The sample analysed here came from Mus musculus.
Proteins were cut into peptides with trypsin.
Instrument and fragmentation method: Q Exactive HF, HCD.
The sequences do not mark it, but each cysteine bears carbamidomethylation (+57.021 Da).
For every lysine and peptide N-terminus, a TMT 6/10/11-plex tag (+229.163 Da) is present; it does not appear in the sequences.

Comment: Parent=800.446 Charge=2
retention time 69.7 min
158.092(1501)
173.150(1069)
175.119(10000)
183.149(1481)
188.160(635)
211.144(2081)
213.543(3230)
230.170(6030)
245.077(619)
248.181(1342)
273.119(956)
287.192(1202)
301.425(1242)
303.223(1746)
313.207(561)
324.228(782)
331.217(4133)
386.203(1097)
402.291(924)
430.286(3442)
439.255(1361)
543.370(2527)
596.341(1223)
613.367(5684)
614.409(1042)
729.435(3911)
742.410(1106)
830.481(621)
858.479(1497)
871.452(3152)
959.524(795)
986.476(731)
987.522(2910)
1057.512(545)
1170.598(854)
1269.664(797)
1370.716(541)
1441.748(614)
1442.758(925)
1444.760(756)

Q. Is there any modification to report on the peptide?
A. Negative.

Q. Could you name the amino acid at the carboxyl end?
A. R (arginine).

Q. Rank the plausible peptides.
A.
1. TVLADEEPLLDR | very strong

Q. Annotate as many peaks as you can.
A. 158.092 = y1-NH3; 175.119 = y1; 183.149 = internal PL-CO; 211.144 = internal PL; 230.170 = cleaved tag; 245.077 = internal DE; 273.119 = y2-NH3; 303.223 = a1; 324.228 = internal PLL; 331.217 = b1; 386.203 = y3-NH3; 402.291 = a2; 430.286 = b2; 439.255 = internal PLLD; 543.370 = b3; 596.341 = y5-NH3; 613.367 = y5; 614.409 = b4; 729.435 = b5; 742.410 = y6; 830.481 = a6; 858.479 = b6; 871.452 = y7; 959.524 = a7; 986.476 = y8; 987.522 = b7; 1057.512 = y9; 1170.598 = y10; 1269.664 = y11

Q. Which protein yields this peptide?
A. Diacylglycerol kinase theta (Dgkq, Q6P5E8), residues 451 to 462.

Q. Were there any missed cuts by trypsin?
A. Missed sites: 0.